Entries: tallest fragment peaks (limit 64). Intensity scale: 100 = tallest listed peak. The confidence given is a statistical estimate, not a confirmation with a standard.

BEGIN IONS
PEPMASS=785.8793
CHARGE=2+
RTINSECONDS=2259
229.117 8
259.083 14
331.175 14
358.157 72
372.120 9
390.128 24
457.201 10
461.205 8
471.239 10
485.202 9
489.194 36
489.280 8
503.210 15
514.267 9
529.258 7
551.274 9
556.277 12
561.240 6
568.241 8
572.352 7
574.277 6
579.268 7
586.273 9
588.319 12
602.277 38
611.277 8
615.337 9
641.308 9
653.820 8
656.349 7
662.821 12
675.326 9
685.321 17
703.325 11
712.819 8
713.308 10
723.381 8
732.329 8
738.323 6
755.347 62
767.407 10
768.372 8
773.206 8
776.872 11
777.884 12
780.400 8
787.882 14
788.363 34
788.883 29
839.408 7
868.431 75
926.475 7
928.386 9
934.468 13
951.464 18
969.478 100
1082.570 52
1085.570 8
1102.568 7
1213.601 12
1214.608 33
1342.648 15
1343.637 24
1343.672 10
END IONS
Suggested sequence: VEEMLTLNETYTK
Posterior probability: 99%
Chemical formula: C68H111N15O25S
Calculated monoisotopic mass: 1569.7596 Da
Precursor error: -9.9 ppm
Intensity explained: 57%
Cleavages seen: 7 of 12
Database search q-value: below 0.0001
Residues the ladder does not order: V1-E2, E9-K13
Identified fragments: y8+ = 969.478 | y7+ = 868.431 | b3+ = 358.157 | y6+ = 755.347 | y9+ = 1082.570 | b5+ = 602.277 | b4+ = 489.194 | EEM internal = 390.128 | y8-H2O+ = 951.464 | b6-H2O+ = 685.321 | y11+ = 1342.648 | EEML internal = 503.210 | y10+ = 1213.601 | y11-H2O++ = 662.821 | b6+ = 703.325 | prec-H2O++ = 776.872 | y5+ = 641.308 | EEM-H2O internal = 372.120 | a6+ = 675.326 | a4+ = 461.205 | b2+ = 229.117 | y6-NH3+ = 738.323

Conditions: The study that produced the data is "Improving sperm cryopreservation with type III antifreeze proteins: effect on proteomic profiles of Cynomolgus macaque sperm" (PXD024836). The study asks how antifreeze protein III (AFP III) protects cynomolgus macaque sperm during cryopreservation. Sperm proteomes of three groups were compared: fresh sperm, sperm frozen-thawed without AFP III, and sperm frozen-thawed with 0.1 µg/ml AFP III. Experimental condition: organism: Macaca fascicularis; material: sperm. The enzyme used for digestion was trypsin. Instrument for these spectra: timsTOF Pro.